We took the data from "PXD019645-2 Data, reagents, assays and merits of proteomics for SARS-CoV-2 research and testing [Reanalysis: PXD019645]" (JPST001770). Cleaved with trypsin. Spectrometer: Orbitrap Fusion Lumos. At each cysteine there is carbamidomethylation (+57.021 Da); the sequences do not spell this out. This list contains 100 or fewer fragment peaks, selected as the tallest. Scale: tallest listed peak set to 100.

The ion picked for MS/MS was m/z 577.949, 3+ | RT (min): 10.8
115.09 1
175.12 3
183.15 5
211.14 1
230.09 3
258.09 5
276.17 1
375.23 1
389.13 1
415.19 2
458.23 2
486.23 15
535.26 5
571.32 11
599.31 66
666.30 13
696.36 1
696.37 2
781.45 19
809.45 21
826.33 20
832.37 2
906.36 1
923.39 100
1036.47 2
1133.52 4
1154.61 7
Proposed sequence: REEAIPLPCMCVTR
Confidence in the match: near certain
Alternatives: -
PTMs: only the fixed ones
Chemical formula: C71H122N22O22S3
Observed mass: 1730.825 Da
Order taken from the database: R1-E3
Labelled peaks:
175.12	y(1)
183.15	int. IP-CO
211.14	int. IP
230.09	int. PC-CO
258.09	int. PC
276.17	y(2)
375.23	y(3)
389.13	int. PCM
415.19	b(3)
458.23	a(4)
486.23	b(4)
535.26	y(4)
571.32	a(5)
599.31	b(5)
666.30	y(5)
696.37	b(6)
781.45	a(7)
809.45	b(7)
826.33	y(6)
906.36	y(7)-NH3
923.39	y(7)
1036.47	y(8)
1133.52	y(9)